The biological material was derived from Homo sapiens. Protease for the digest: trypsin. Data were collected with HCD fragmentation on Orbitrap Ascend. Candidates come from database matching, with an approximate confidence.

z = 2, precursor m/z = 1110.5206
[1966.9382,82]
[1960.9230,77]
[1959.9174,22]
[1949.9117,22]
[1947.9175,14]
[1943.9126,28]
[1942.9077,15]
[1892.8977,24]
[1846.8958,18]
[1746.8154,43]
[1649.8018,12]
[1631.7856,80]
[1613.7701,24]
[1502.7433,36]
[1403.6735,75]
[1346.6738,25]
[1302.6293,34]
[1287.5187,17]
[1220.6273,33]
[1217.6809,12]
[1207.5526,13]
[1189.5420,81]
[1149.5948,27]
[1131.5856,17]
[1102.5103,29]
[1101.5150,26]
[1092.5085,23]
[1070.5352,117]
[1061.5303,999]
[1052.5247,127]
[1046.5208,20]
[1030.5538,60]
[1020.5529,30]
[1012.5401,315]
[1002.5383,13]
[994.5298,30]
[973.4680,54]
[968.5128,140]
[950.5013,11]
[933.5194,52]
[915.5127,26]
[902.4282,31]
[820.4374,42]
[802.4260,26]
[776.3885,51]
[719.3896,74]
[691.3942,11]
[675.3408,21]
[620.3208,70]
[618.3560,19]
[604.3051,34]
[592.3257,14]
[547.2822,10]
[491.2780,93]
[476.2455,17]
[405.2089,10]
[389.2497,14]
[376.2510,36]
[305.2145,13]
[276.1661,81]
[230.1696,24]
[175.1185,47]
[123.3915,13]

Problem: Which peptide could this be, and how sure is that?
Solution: (+304.21)-ADEVTLSEAGS(+79.97)TAGAAETR (prob. 0.98)

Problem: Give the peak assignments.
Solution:
175.12 → y1
276.17 → y2
305.21 → cleaved tag
376.25 → b1
405.21 → y3
476.25 → y4
491.28 → b2
547.28 → y5
592.33 → a3
604.31 → y6
620.32 → b3
675.34 → y7
691.39 → a4
719.39 → b4
776.39 → y8
802.43 → b5-H2O
820.44 → b5
902.43 → y10-H3PO4
915.51 → b6-H2O
933.52 → b6
973.47 → y11-H3PO4
1002.54 → b7-H2O
1020.55 → b7
1061.53 → precursor-H3PO4++
1101.52 → precursor-H2O++
1102.51 → y12-H3PO4
1131.59 → b8-H2O
1149.59 → b8
1189.54 → y13-H3PO4
1220.63 → b9
1287.52 → y13
1302.63 → y14-H3PO4
1346.67 → b11-H3PO4
1403.67 → y15-H3PO4
1502.74 → y16-H3PO4
1631.79 → y17-H3PO4
1746.82 → y18-H3PO4
1846.90 → b17-H3PO4

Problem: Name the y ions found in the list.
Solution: y1, y2, y3, y4, y5, y6, y7, y8 and y13.

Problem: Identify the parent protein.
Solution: Paralemmin-1 (PALM, O75781), residues 239 to 257.